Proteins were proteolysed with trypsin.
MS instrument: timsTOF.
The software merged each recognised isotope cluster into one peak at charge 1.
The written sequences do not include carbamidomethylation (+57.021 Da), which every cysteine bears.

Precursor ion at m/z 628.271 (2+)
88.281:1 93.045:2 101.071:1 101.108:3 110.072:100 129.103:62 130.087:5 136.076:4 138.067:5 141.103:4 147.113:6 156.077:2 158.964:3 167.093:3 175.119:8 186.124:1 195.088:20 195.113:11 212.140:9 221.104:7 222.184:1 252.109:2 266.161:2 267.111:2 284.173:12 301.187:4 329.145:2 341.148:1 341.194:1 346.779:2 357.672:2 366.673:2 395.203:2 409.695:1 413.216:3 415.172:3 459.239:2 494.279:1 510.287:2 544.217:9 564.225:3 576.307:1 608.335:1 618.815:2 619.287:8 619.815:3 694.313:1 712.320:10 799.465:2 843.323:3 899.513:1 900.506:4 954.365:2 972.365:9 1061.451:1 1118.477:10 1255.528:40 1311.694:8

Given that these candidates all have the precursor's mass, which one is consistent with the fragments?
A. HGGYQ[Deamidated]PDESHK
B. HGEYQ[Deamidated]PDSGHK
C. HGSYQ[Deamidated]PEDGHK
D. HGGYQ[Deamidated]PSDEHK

The peptide is HGGYQ[Deamidated]PSDEHK (D).

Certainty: 0.99
Interpreted peaks: 101.11 Imm-K; 110.07 Imm-H; 129.10 y1-H2O; 130.09 y1-NH3; 136.08 Imm-Y; 147.11 y1; 167.09 a2; 195.09 b2; 252.11 b3; 266.16 y2-H2O; 267.11 int. EH; 284.17 y2; 395.20 y3-H2O; 413.22 y3; 415.17 b4; 544.22 b5; 694.31 y6-H2O; 712.32 y6; 843.32 b8; 954.37 b9-H2O; 972.37 b9; 1061.45 y9; 1118.48 y10; 1255.53 precursor